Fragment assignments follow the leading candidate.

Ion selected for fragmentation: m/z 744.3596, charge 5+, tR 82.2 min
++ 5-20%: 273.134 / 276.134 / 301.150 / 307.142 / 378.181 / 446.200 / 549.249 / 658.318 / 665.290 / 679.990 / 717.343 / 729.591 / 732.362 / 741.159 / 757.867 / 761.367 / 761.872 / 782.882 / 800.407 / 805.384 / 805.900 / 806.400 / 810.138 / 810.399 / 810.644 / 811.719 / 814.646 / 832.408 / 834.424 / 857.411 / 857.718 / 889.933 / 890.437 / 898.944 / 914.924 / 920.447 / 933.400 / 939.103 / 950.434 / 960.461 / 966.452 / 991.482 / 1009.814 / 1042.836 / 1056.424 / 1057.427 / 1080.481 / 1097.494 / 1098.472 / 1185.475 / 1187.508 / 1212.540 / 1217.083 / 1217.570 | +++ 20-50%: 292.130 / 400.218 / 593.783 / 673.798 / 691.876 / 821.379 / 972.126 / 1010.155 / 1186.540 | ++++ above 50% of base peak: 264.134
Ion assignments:
- y2+ +C[+57.0215]K, 307.142
- y3+ +A, 378.181
- y7+, 800.407
- y9+ +C[+57.0215]H, 1097.494
- y9++, 549.249
- y10+ +D, 1212.540
- y13++ +PVL, 761.367
- y16++ +GYS, 914.924
- y17++ +A, 950.434
- y19+++ +IH, 717.343
- y22++ +PGE, 1217.083
- y22+++, 811.719
- y23+++ +H, 857.411
- y25+++ +MN, 939.103
- y26+++ +V, 972.126
- y27+++ +I, 1009.814
- y28+++ +V, 1042.836
- b2+ +[+57.0215]-SF, 292.130
- y8-NH3+, 920.447
- y9-NH3+, 1080.481
- b4-H2O+, 446.200
- b15-H2O++, 832.408
- a2+, 264.134
- int TAQ, 301.150
- int TAQV, 400.218
- y13++ isotope, 761.872
- y27+++ isotope, 1010.155
Proposed peptide: [+57.0215]-SFTAQVIVMNHPGEIHAGYSPVLDC[+57.0215]HTAHIAC[+57.0215]K
Chance of being right: 55%
Precursor neutral mass: 3716.762 Da

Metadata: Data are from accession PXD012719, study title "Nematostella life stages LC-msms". Sample from Nematostella vectensis. Peptides were generated by digestion with trypsin. Fragmentation by HCD; spectra measured on Q Exactive.